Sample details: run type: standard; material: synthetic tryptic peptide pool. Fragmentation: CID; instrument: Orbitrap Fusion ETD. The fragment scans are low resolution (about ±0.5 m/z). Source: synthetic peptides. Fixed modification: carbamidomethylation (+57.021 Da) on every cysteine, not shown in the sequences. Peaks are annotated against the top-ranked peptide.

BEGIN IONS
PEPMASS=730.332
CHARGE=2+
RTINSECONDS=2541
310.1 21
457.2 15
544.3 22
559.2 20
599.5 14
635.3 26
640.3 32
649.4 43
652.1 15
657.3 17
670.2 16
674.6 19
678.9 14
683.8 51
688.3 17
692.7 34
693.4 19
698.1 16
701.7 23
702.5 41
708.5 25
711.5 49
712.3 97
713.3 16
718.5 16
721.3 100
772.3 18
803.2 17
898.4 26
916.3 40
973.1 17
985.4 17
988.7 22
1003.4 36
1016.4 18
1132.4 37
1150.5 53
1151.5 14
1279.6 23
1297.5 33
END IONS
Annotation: {"310.1": "y3", "457.2": "y4", "544.3": "y5", "657.3": "y6", "772.3": "y7", "1016.4": "y9", "559.2": "b5", "688.3": "b6", "803.2": "b7", "916.3": "b8", "1003.4": "b9", "1150.5": "b10", "1297.5": "b11", "649.4": "b11^2", "692.7": "b12^2", "670.2": "b6-18", "898.4": "b8-18", "985.4": "b9-18", "1132.4": "b10-18", "1279.6": "b11-18", "721.3": "precursor-18^2", "1151.5": "b10+i"}
First choice: EKSVDEDLSFFSG 99%
Modifications: none
Molecular formula: C64H94N14O25
Termini: one end was not made by the enzyme
Order taken from the database: E1-V4